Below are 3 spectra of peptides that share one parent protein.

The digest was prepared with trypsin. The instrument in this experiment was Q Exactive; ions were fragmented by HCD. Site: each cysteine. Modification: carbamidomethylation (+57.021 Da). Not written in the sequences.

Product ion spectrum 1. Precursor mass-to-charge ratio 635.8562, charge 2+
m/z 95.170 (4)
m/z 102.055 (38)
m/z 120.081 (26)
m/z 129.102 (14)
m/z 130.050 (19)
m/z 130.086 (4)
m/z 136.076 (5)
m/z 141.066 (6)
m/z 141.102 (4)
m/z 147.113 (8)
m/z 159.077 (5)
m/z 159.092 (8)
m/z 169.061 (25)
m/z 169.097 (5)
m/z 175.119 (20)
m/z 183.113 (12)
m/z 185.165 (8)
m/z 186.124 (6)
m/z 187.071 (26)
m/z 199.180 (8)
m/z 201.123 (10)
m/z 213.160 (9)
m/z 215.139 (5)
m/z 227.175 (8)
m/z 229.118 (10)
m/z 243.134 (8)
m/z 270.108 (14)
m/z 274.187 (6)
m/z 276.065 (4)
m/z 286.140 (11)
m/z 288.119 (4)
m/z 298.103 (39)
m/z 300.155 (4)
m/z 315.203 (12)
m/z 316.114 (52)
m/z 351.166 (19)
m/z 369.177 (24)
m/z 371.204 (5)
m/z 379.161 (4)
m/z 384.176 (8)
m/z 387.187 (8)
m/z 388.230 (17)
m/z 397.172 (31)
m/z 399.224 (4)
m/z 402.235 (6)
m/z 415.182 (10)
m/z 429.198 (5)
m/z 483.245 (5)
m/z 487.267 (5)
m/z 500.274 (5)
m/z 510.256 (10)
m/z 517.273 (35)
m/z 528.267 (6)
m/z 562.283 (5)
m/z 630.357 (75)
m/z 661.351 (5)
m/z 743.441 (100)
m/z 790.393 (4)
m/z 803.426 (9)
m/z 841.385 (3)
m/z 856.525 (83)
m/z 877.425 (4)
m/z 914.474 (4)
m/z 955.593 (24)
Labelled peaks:
y1+ +R 175.119
y2+ +V 274.187
y3+ +N 388.230
y4+ +E 517.273
y5+ +L 630.357
y6+ +L 743.441
y7+ +L 856.525
y8+ +V 955.593
b2+ +EG 187.071
b3+ +Q[+0.9840] 316.114
b4+ +V 415.182
b5+ +L 528.267
y3-NH3+ 371.204
b2-H2O+ 169.061
b3-H2O+ 298.103
b4-H2O+ 397.172
b5-H2O+ 510.256
a1+ 102.055
a2+ 159.077
a3+ 288.119
a4+ 387.187
a5+ 500.274
internal-VL-CO 185.165
internal-LL-CO 199.180
internal-Q[+0.9840]V-CO 201.123
internal-VL 213.160
internal-LE-CO 215.139
internal-LL 227.175
internal-Q[+0.9840]V 229.118
internal-LE 243.134
internal-GQ[+0.9840]V 286.140
internal-GQ[+0.9840]VL 399.224
Possible identities:
- EGQ[+0.9840]VLLLENVR (confidence 99%)

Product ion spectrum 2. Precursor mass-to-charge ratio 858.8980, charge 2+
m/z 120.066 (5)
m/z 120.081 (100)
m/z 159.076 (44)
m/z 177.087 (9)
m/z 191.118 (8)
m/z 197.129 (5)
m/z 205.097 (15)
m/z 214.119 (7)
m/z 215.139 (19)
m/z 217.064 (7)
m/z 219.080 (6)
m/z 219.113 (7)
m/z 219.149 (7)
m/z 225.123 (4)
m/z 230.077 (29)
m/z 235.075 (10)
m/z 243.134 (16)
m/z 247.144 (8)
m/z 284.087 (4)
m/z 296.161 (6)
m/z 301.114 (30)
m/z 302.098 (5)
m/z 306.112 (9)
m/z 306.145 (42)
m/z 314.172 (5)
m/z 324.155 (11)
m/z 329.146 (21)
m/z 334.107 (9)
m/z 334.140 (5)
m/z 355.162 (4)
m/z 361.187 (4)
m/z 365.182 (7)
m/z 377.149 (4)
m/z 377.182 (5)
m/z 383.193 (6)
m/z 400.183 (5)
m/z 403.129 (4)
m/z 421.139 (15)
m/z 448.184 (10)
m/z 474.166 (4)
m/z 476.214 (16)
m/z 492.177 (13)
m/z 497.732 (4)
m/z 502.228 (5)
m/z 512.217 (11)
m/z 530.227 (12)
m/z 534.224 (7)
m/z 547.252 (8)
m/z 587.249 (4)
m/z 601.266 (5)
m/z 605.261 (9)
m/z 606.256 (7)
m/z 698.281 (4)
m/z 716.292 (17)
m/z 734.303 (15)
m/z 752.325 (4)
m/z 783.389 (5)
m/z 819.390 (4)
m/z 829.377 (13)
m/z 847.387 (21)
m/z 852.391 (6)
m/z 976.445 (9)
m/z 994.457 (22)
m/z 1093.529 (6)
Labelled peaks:
y1+ +T 120.066
y2+ +G 177.087
y3+ +F 324.155
b2+ +EL 243.134
b3+ +A 314.172
b7+ 734.303
b8+ +I 847.387
b9+ +F 994.457
b10+ +V 1093.529
y2-H2O+ 159.076
y3-H2O+ 306.145
y4-H2O+ 377.182
y6-H2O+ 606.256
y8-H2O+ 852.391
b2-H2O+ 225.123
b3-H2O+ 296.161
b4-H2O+ 383.193
b5-H2O+ 530.227
b6-H2O+ 601.266
b7-H2O+ 716.292
b8-CH4SO+ 783.389
b8-H2O+ 829.377
b9-H2O+ 976.445
a2+ 215.139
a8+ 819.390
internal-AF-CO 191.118
internal-FG 205.097
internal-VN 214.119
internal-SM[+15.9949]-H2O 217.064
internal-M[+15.9949]A 219.080
internal-AF 219.113
internal-FV-CO 219.149
internal-ND 230.077
internal-SM[+15.9949] 235.075
internal-FV 247.144
internal-NDA 301.114
internal-ASM[+15.9949] 306.112
internal-VND 329.146
internal-M[+15.9949]AD 334.107
internal-DAF 334.140
internal-FVN 361.187
internal-ASM[+15.9949]A 377.149
internal-VNDA 400.183
internal-SM[+15.9949]AD 421.139
internal-NDAF 448.184
internal-FVND 476.214
imm(F) 120.081
Possible identities:
- ELASM[+15.9949]ADIFVNDAFGT (confidence 99%)

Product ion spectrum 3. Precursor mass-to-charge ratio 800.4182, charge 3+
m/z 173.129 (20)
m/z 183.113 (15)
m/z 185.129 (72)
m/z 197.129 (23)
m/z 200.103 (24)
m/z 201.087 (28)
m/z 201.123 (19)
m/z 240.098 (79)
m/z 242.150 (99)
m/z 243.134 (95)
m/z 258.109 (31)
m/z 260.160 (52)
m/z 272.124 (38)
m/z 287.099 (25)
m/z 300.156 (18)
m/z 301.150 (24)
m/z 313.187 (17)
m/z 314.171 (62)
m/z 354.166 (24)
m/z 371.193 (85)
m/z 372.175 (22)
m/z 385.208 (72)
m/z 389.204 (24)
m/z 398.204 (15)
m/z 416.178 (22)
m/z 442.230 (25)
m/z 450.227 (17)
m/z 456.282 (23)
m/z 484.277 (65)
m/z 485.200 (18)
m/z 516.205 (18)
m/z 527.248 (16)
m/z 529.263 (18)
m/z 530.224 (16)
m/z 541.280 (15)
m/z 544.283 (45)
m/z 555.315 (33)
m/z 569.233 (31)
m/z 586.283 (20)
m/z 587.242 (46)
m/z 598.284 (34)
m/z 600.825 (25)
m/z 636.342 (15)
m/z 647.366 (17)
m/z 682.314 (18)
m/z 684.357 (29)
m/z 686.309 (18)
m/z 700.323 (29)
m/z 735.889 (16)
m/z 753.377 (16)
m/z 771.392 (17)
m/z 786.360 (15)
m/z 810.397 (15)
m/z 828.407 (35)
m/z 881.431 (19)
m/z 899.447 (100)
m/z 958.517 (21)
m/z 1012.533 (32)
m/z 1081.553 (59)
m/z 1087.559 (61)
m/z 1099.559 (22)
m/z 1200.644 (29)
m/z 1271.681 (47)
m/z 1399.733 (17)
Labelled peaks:
y2+ +QL 260.160
y3+ +E 389.204
b2+ +IA 185.129
b3+ +E 314.171
b4+ +A 385.208
b5+ +V 484.277
b6+ +A 555.315
b7+ +E 684.357
b8+ +S 771.392
b9+ +G 828.407
b10+ +A 899.447
b11+ +I 1012.533
b12+ +S 1099.559
y2-H2O+ 242.150
y2-NH3+ 243.134
y3-H2O+ 371.193
y3-NH3+ 372.175
b8-H2O+ 753.377
b9-H2O+ 810.397
b10-H2O+ 881.431
b12-H2O+ 1081.553
a5+ 456.282
internal-IS-CO 173.129
internal-IS-H2O 183.113
internal-AE 201.087
internal-IS 201.123
internal-EQ-H2O 240.098
internal-EQ 258.109
internal-AEA 272.124
internal-GGGD 287.099
internal-EAV 300.156
internal-SAAA 301.150
internal-AIEQ 442.230
Possible identities:
- IAEAVAESGAISIVGGGDSAAAIEQL (confidence 99%)

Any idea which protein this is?
Phosphoglycerate kinase (pgk, L7VTZ3, Thermoclostridium stercorarium).

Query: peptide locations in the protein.
EGQVLLLENVR (112-122), ELASMADIFVNDAFGT (137-152), IAEAVAESGAISIVGGGDSAAAIEQL (338-363).

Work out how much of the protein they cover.
They account for 53 of the protein's 400 residues (13%).